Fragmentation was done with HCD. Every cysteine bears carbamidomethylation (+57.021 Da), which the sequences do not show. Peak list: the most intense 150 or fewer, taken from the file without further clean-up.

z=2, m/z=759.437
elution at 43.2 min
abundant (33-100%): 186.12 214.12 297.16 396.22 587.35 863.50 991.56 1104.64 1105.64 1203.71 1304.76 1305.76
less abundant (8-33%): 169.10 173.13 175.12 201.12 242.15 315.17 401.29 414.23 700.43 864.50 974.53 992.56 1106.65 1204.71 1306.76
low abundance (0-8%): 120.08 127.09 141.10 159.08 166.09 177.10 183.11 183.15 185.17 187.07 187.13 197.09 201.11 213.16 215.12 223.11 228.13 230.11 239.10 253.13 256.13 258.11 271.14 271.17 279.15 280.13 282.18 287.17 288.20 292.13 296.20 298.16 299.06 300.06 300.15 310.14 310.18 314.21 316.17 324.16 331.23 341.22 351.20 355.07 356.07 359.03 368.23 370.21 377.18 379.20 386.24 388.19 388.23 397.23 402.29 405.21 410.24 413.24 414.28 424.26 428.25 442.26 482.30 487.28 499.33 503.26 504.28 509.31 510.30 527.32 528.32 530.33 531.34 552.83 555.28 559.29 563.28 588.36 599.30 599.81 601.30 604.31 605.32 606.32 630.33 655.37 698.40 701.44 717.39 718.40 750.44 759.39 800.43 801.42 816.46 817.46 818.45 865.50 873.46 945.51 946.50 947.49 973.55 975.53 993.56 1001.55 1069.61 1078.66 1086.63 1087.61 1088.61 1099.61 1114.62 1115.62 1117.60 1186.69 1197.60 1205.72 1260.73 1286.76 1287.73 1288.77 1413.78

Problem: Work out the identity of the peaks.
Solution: 1104.64 = y9, 186.12 = a2, 991.56 = y8, 297.16 = b3-18, 214.12 = b2, 1304.76 = y11, 863.50 = y7, 396.22 = b4-18, 1105.64 = y9 isotope, 587.35 = y5, 1203.71 = y10, 1305.76 = y11 isotope, 992.56 = y8 isotope, 700.43 = y6, 315.17 = b3, 864.50 = y7 isotope, 1204.71 = y10 isotope, 201.12 = internal VT, 175.12 = y1, 414.23 = b4, 974.53 = y8-17, 242.15 = internal IQ, 173.13 = internal VT-28, 1306.76 = y11 2nd isotope, 1106.65 = y9 2nd isotope, 401.29 = y3, 397.23 = b4-18 isotope, 701.44 = y6 isotope, 588.36 = y5 isotope, 993.56 = y8 2nd isotope, 530.33 = y4, 215.12 = b2 isotope, 973.55 = y8-18, 288.20 = y2, 527.32 = b5, 975.53 = y8-17 isotope, 187.13 = a2 isotope, 314.21 = internal TVI, 1205.72 = y10 2nd isotope, 405.21 = internal IQY, 818.45 = b7, 287.17 = a3, 185.17 = internal VI-28, 197.09 = b2-17, 442.26 = internal TVIQ, 865.50 = y7 2nd isotope, 1087.61 = y9-17, 509.31 = b5-18, 487.28 = y8-18^2+, 183.11 = internal VT-18, 800.43 = b7-18, 1287.73 = y11-17, 292.13 = internal QY, 341.22 = internal VIQ, 316.17 = b3 isotope, 552.83 = y9^2+, 413.24 = internal IGEL, 402.29 = y3 isotope, 655.37 = b6, 499.33 = a5, 510.30 = b5-17, 531.34 = y4 isotope, 1088.61 = y9-17 isotope, 504.28 = internal VIQY, 386.24 = a4, 1086.63 = y9-18, 213.16 = internal VI, 750.44 = p-18^2+, 300.15 = internal IGE, 271.17 = y2-17, 159.08 = internal GE-28, 1286.76 = y11-18, 296.20 = internal TVI-18, 187.07 = internal GE

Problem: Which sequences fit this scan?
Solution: NVTVIQYIGELLR
How sure: secure, 99%

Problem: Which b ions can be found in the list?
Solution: b2, b3, b4, b5, b6 and b7.

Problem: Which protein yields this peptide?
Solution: Long-chain fatty acid transport protein 2 (SLC27A2, O14975), residues 305 to 317.

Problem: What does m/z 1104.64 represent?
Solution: The signal at m/z 1104.64 is annotated y9: the last 9 residues (IQYIGELLR), charge 1+.